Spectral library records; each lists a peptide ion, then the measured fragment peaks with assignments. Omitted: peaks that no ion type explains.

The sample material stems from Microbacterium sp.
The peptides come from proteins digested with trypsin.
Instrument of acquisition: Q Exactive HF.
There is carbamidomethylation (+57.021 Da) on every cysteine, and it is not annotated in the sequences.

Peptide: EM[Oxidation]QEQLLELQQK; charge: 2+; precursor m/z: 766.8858
x=258.11 y=22 [QE internal]
x=259.07 y=77 [b2-H2O]
x=275.17 y=26 [y2]
x=387.13 y=100 [b3-H2O]
x=516.18 y=27 [b4-H2O]
x=516.31 y=77 [y4]
x=645.36 y=69 [y5]
x=758.45 y=35 [y6]
x=871.53 y=82 [y7]
x=1128.63 y=29 [y9]
Estimated probability: 0.99

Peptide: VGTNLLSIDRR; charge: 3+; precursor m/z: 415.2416
x=86.10 y=100 [imm. L/I]
x=87.06 y=20 [imm. N]
x=112.09 y=14 [imm. R-NH3]
x=129.10 y=24 [a2]
x=141.07 y=5 [GT-H2O internal]
x=157.10 y=29 [b2]
x=159.08 y=5 [GT internal]
x=175.12 y=87 [y1]
x=200.14 y=11 [NL-CO internal]
x=201.12 y=4 [LS internal]
x=216.10 y=20 [TN internal]
x=228.13 y=5 [NL internal]
x=255.11 y=21 [GTN-H2O internal]
x=273.12 y=16 [GTN internal]
x=313.21 y=14 [y2-H2O]
x=314.19 y=6 [y2-NH3]
x=329.18 y=5 [TNL internal]
x=331.22 y=61 [y2]
x=386.20 y=17 [GTNL internal]
x=572.82 y=14 [y10²⁺]
x=628.35 y=4 [y5-H2O]
x=629.34 y=21 [y5-NH3]
x=742.42 y=14 [y6-NH3]
x=759.45 y=5 [y6]
Estimated probability: 0.99

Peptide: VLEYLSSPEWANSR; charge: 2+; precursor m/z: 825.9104
x=136.08 y=11 [imm. Y]
x=175.12 y=6 [y1]
x=183.11 y=2 [LS-H2O internal]
x=185.09 y=1 [SP internal]
x=185.16 y=47 [a2]
x=201.12 y=3 [LS internal]
x=213.16 y=53 [b2]
x=227.10 y=2 [PE internal]
x=249.16 y=8 [YL-CO internal]
x=262.15 y=4 [y2]
x=265.12 y=11 [EY-CO internal]
x=275.10 y=3 [EY-H2O internal]
x=277.15 y=7 [YL internal]
x=293.11 y=14 [EY internal]
x=314.21 y=1 [a3]
x=342.20 y=32 [b3]
x=346.18 y=2 [YLS-H2O internal]
x=364.19 y=1 [YLS internal]
x=376.19 y=3 [y3]
x=388.19 y=5 [LEY-H2O internal]
x=406.20 y=19 [LEY internal]
x=447.23 y=9 [y4]
x=477.27 y=7 [a4]
x=505.27 y=10 [b4]
x=519.28 y=3 [LEYL internal]
x=618.35 y=2 [b5]
x=633.31 y=14 [y5]
x=687.37 y=1 [b6-H2O]
x=762.36 y=2 [y6]
x=841.40 y=1 [y7-H2O]
x=842.38 y=1 [y7-NH3]
x=859.41 y=64 [y7]
x=946.44 y=39 [y8]
x=1015.46 y=4 [y9-H2O]
x=1033.47 y=100 [y9]
x=1128.54 y=3 [y10-H2O]
x=1146.55 y=40 [y10]
x=1291.62 y=1 [y11-H2O]
x=1309.62 y=26 [y11]
x=1420.65 y=2 [y12-H2O]
x=1438.66 y=19 [y12]
Estimated probability: 0.99

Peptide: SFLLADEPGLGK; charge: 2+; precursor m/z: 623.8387
x=86.10 y=48 [imm. L/I]
x=102.06 y=1 [imm. E]
x=120.08 y=12 [imm. F]
x=129.10 y=6 [y1-H2O]
x=147.11 y=3 [y1]
x=155.08 y=4 [PG internal]
x=157.13 y=1 [LA-CO internal]
x=185.13 y=1 [LA internal]
x=186.12 y=2 [y2-H2O]
x=199.18 y=20 [LL-CO internal]
x=204.13 y=14 [y2]
x=207.11 y=100 [a2]
x=227.18 y=9 [LL internal]
x=233.17 y=4 [FL-CO internal]
x=235.11 y=100 [b2]
x=245.08 y=1 [DE internal]
x=261.16 y=4 [FL internal]
x=268.17 y=5 [PGL internal]
x=316.11 y=1 [ADE internal]
x=317.22 y=4 [y3]
x=325.19 y=3 [PGLG internal]
x=330.18 y=3 [b3-H2O]
x=348.19 y=41 [b3]
x=374.25 y=3 [FLL internal]
x=461.27 y=1 [b4]
x=471.29 y=61 [y5]
x=582.33 y=9 [y6-H2O]
x=600.34 y=11 [y6]
x=715.36 y=19 [y7]
x=768.39 y=1 [y8-H2O]
x=786.40 y=52 [y8]
x=899.48 y=35 [y9]
x=1012.57 y=14 [y10]
Estimated probability: 0.99